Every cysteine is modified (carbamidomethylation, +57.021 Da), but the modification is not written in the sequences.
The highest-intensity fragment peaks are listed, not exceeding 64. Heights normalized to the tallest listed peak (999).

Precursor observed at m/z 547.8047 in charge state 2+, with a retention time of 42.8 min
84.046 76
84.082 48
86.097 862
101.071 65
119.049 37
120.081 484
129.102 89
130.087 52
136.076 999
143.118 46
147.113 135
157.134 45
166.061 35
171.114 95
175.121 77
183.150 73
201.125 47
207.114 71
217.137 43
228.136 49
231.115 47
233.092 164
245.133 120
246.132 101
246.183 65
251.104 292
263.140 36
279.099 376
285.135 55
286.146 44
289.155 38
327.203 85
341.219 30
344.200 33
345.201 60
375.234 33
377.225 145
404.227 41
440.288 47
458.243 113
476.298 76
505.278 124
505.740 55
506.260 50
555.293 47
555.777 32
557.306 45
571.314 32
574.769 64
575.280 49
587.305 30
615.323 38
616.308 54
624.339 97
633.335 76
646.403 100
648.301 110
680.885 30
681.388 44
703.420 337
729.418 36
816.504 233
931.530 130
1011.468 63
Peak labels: imm Y 136.076, imm L/I 86.097, b2 279.099, y7 703.420, a2 251.104, y8 816.504, y3 377.225, y1 147.113, y9 931.530, y6 646.403, int. LG 171.114, y1-H2O 129.102, int. GGLV 327.203, y4 476.298, y2 246.183, y1-NH3 130.087, int. LGG 228.136, imm K-NH3 84.082, int. VM 231.115, int. LG-CO 143.118, int. LVM 344.200, int. LGGL 341.219
Proposed peptide: YDLGGLVMVK
Probability correct: 99%
Modifications: none | Precursor error: +9.7 ppm | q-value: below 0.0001 | Protein match: Nicotinate-nucleotide pyrophosphorylase [carboxylating] (QPRT, Q15274)

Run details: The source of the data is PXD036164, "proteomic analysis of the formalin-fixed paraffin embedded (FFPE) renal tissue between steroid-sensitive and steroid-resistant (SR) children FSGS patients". This sample is of Homo sapiens origin. Sample details: material: kidney biopsy, formalin-fixed paraffin-embedded; clinical group: focal segmental glomerulosclerosis (children). Enzyme: trypsin. Instrument and fragmentation method: Q Exactive HF, HCD.